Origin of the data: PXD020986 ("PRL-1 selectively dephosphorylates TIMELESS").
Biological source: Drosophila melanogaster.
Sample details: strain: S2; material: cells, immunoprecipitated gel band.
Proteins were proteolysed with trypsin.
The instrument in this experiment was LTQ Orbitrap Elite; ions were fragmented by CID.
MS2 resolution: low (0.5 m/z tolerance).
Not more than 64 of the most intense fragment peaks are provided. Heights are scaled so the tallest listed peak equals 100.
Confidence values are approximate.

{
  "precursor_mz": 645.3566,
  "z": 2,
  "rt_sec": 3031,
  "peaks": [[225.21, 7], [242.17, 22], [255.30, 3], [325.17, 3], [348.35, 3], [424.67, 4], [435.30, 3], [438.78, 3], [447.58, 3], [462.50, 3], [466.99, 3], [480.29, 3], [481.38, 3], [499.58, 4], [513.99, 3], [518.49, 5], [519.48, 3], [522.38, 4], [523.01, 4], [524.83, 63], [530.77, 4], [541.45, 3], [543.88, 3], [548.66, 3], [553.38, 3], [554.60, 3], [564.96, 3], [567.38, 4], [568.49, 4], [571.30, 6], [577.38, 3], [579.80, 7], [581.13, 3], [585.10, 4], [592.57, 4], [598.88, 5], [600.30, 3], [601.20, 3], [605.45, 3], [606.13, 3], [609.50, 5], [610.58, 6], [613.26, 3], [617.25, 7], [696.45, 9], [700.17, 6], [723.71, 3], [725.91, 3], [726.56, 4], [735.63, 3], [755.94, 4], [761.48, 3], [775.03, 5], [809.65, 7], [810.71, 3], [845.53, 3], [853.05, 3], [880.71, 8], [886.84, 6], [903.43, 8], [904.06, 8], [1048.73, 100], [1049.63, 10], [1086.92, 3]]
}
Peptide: IQPAALESGYLK, 0.99
Theoretical neutral mass: 1288.7027 Da | Mass error: -3.1 ppm | Share of listed intensity explained: 55% | Cleavages seen: 6 of 11 | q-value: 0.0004 | Protein: Enhancer of mRNA-decapping protein 4 homolog (Ge-1, Q9VKK1) | Residues: 296-307 | Taxon: Drosophila melanogaster | Neutral mass: 1288.699 Da
Annotation: 225.21: b(2)-17 | 242.17: b(2) | 462.50: y(4)-18 | 480.29: y(4) | 481.38: b(5) | 524.83: y(10)^2 | 567.38: y(5) | 577.38: b(6)-17 | 696.45: y(6) | 809.65: y(7) | 880.71: y(8) | 1048.73: y(10) | 1049.63: y(10) 13C